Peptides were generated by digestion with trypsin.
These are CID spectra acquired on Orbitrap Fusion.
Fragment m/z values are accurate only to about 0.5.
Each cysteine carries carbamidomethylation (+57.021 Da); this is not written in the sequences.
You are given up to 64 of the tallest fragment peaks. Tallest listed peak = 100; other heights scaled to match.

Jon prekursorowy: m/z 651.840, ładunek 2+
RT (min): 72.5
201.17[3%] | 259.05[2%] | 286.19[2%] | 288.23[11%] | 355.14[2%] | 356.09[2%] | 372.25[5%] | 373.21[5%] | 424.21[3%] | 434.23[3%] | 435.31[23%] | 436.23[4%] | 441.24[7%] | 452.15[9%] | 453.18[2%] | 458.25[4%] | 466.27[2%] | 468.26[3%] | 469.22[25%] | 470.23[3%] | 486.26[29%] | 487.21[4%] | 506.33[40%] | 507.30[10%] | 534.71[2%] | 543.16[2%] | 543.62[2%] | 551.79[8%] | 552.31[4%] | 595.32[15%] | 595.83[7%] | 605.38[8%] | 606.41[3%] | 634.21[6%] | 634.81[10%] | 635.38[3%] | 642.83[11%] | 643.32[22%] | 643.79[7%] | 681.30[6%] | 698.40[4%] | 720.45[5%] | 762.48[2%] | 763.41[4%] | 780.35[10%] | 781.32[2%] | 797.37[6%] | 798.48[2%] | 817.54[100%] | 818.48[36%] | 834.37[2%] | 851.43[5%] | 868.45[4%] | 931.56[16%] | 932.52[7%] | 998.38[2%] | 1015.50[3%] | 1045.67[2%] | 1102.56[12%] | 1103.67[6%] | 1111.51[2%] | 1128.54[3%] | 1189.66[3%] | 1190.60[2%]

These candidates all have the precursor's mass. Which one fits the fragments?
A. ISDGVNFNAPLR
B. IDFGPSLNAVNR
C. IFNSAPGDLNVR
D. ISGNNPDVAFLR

D

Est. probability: 99%
Fragment annotation: 288.23 is y2 | 435.31 is y3 | 506.33 is y4 | 605.38 is y5 | 720.45 is y6 | 817.54 is y7 | 931.56 is y8 | 466.27 is y8++ | 1045.67 is y9 | 1102.56 is y10 | 551.79 is y10++ | 1189.66 is y11 | 595.32 is y11++ | 201.17 is b2 | 372.25 is b4 | 486.26 is b5 | 698.40 is b7 | 797.37 is b8 | 868.45 is b9 | 1015.50 is b10 | 1128.54 is b11 | 355.14 is b4-NH3 | 468.26 is b5-H2O | 469.22 is b5-NH3 | 681.30 is b7-NH3 | 780.35 is b8-NH3 | 851.43 is b9-NH3 | 1111.51 is b11-NH3 | 458.25 is a5 | 642.83 is p-H2O++ | 436.23 is y3 isotope | 470.23 is b5-NH3 isotope | 487.21 is b5 isotope | 507.30 is y4 isotope | 606.41 is y5 isotope | 781.32 is b8-NH3 isotope | 798.48 is b8 isotope | 818.48 is y7 isotope | 932.52 is y8 isotope | 1103.67 is y10 isotope | 1190.60 is y11 isotope